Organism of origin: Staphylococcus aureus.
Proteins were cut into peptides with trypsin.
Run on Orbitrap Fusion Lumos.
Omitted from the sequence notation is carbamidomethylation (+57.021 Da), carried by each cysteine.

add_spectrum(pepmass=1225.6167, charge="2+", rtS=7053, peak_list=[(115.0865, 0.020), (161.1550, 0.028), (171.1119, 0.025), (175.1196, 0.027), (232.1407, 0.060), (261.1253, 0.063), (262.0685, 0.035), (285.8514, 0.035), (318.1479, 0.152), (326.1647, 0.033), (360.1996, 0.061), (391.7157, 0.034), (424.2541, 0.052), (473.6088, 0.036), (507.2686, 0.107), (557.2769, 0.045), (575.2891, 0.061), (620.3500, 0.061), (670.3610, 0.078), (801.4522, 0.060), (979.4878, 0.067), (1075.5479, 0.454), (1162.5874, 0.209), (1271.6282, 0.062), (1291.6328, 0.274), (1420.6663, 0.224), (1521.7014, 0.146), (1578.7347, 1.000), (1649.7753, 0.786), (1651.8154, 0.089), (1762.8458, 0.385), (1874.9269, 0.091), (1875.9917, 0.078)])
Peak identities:
y1 +R 175.1196
y2 +G 232.1407
y3 +Q 360.1996
y4 +F 507.2686
y5 +I 620.3500
y10 1075.5479
y11 +S 1162.5874
y12 +E 1291.6328
y13 +E 1420.6663
y14 +T 1521.7014
y15 +G 1578.7347
y16 +A 1649.7753
y17 +L 1762.8458
b2 +AV 171.1119
b3 +M[Oxidation] 318.1479
b6 +LGS 575.2891
b8 +LL 801.4522
b5-CH4SO 424.2541
b6-H2O 557.2769
b7-H2O 670.3610
int(M[Oxidation]L) 261.1253
Peptide matches:
1. AVM[Oxidation]LGSLLAGTEESPGATEIFQGR 0.99
PTMs: oxidation on M3
Elemental formula: C105H172N28O37S
Theoretical neutral mass: 2449.2159 Da
Matched intensity: 88%
Backbone bonds with an ion: 16 of 23
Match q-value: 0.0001
From protein: Inosine-5'-monophosphate dehydrogenase (guaB, P65169)
Protein positions: 359-382
Neutral mass: 2449.219 Da
Residues whose order the peaks leave open: A1-V2, L4-S6, P15-E19